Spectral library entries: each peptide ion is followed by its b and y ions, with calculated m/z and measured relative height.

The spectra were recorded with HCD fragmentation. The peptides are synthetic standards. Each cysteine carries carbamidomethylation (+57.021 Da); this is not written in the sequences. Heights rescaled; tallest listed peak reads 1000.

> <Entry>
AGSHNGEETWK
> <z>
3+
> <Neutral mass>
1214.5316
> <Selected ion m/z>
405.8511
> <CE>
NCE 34
129.066 (I=350) <b(2)>
147.113 (I=958) <y(1)>
333.192 (I=1000) <y(2)>
353.157 (I=76) <b(4)>
434.240 (I=612) <y(3)>
467.200 (I=78) <b(5)>
500.728 (I=605) <y(8)^2>
524.221 (I=97) <b(6)>
544.244 (I=94) <y(9)^2>
563.282 (I=411) <y(4)>
572.755 (I=393) <y(10)^2>
653.264 (I=116) <b(7)>
692.325 (I=115) <y(5)>
749.346 (I=446) <y(6)>
863.389 (I=743) <y(7)>

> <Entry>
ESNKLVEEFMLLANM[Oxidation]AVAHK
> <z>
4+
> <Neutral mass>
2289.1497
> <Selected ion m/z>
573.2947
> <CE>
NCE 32
147.113 (I=199) <y(1)>
217.082 (I=48) <b(2)>
284.172 (I=285) <y(2)>
355.209 (I=552) <y(3)>
361.871 (I=29) <y(10)^3>
393.700 (I=271) <y(7)^2>
405.551 (I=45) <y(11)^3>
429.219 (I=547) <y(8)^2>
454.277 (I=285) <y(4)>
454.574 (I=32) <y(12)^3>
459.220 (I=49) <b(4)>
465.232 (I=44) <b(8)^2>
485.761 (I=951) <y(9)^2>
525.314 (I=429) <y(5)>
542.303 (I=968) <y(10)^2>
572.304 (I=205) <b(5)>
607.823 (I=686) <y(11)^2>
671.372 (I=203) <b(6)>
672.350 (I=214) <y(6)>
681.357 (I=323) <y(12)^2>
745.878 (I=144) <y(13)^2>
786.393 (I=445) <y(7)>
800.415 (I=111) <b(7)>
810.400 (I=102) <y(14)^2>
857.430 (I=1000) <y(8)>
929.457 (I=259) <b(8)>
970.514 (I=548) <y(9)>
1076.526 (I=114) <b(9)>
1083.598 (I=140) <y(10)>
1207.566 (I=37) <b(10)>

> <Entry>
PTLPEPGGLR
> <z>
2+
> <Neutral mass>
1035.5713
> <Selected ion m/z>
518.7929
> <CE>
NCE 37
175.119 (I=122) <y(1)>
199.108 (I=343) <b(2)>
250.153 (I=17) <y(5)^2>
288.203 (I=21) <y(2)>
312.192 (I=23) <b(3)>
363.201 (I=79) <y(7)^2>
419.743 (I=19) <y(8)^2>
499.299 (I=616) <y(5)>
628.341 (I=51) <y(6)>
725.394 (I=1000) <y(7)>
838.478 (I=135) <y(8)>
939.526 (I=163) <y(9)>

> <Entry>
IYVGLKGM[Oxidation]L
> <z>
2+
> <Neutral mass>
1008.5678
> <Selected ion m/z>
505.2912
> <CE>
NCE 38
132.102 (I=91) <y(1)>
277.155 (I=1000) <b(2)>
279.137 (I=98) <y(2)>
336.159 (I=110) <y(3)>
367.217 (I=4) <y(7)^2>
376.223 (I=15) <b(3)>
433.245 (I=85) <b(4)>
464.254 (I=744) <y(4)>
546.329 (I=4) <b(5)>
577.338 (I=139) <y(5)>
634.359 (I=582) <y(6)>
731.445 (I=10) <b(7)>
733.428 (I=367) <y(7)>
878.480 (I=5) <b(8)>
896.491 (I=70) <y(8)>

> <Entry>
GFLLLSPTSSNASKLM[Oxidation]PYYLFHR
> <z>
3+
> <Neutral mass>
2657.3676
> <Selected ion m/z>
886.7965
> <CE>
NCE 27
175.119 (I=39) <y(1)>
205.097 (I=112) <b(2)>
312.178 (I=13) <y(2)>
318.181 (I=579) <b(3)>
431.265 (I=365) <b(4)>
459.246 (I=19) <y(3)>
498.259 (I=22) <y(7)^2>
544.349 (I=146) <b(5)>
571.776 (I=15) <y(8)^2>
572.330 (I=24) <y(4)>
631.381 (I=123) <b(6)>
692.366 (I=13) <y(10)^2>
735.394 (I=17) <y(5)>
735.882 (I=10) <y(11)^2>
828.422 (I=10) <y(13)^2>
871.938 (I=27) <y(14)^2>
898.457 (I=11) <y(6)>
915.454 (I=47) <y(15)^2>
962.498 (I=12) <b(18)^2>
965.978 (I=25) <y(16)^2>
995.510 (I=157) <y(7)>
1014.504 (I=915) <y(17)^2>
1058.020 (I=1000) <y(18)^2>
1114.562 (I=528) <y(19)^2>
1142.545 (I=41) <y(8)>
1171.104 (I=165) <y(20)^2>
1227.646 (I=16) <y(21)^2>
1255.629 (I=33) <y(9)>
1383.724 (I=13) <y(10)>
1470.756 (I=18) <y(11)>